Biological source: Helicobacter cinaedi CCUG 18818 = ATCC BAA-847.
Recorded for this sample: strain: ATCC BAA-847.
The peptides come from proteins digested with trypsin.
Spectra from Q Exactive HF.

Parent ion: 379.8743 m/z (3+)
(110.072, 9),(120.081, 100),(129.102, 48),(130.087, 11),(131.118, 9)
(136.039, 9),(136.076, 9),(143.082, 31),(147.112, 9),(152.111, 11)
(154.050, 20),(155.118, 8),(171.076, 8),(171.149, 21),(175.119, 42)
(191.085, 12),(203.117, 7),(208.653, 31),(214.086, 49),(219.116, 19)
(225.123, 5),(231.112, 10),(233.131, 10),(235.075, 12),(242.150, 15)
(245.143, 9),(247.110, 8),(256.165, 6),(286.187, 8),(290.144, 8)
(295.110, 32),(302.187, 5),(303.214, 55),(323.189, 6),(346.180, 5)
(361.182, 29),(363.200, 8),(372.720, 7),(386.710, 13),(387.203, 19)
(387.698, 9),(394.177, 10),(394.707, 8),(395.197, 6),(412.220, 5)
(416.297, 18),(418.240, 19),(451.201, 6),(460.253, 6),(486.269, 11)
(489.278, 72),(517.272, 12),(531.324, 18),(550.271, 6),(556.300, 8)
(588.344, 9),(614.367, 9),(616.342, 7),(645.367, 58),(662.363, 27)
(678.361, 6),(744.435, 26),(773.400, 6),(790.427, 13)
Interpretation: FM[Oxidation]VVGVADRK, 0.99
Formula: C50H84N14O14S
Theoretical neutral mass: 1136.6012 Da
Mass error: -0.1 ppm
Share of listed intensity explained: 50%
Backbone bonds with an ion: 8 of 9
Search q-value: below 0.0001
Species: Helicobacter cinaedi
Interpreted peaks: 120.08: immonium F, 129.10: y1-H2O+, 130.09: y1-NH3+, 147.11: y1+, 152.11: y2++, 219.12: internal M[Oxidation]V-CO, 231.11: b2-CH4SO+, 245.14: y4++, 247.11: internal M[Oxidation]V, 256.17: internal VVG, 286.19: y2-NH3+, 295.11: b2+, 303.21: y2+, 323.19: y6++, 346.18: internal M[Oxidation]VV, 372.72: y7++, 394.18: b3+, 418.24: y3+, 486.27: b5-CH4SO+, 489.28: y4+, 550.27: b5+, 588.34: y5+, 645.37: y6+, 744.44: y7+
Apparently also in the isolation window: SM[Oxidation]IQMDIKR, charge 3, m/z 379.86; its peaks: 175.12: y1+, 235.08: b2+, 416.30: y3+, 531.32: y4+, 662.36: y5+, 790.43: y6+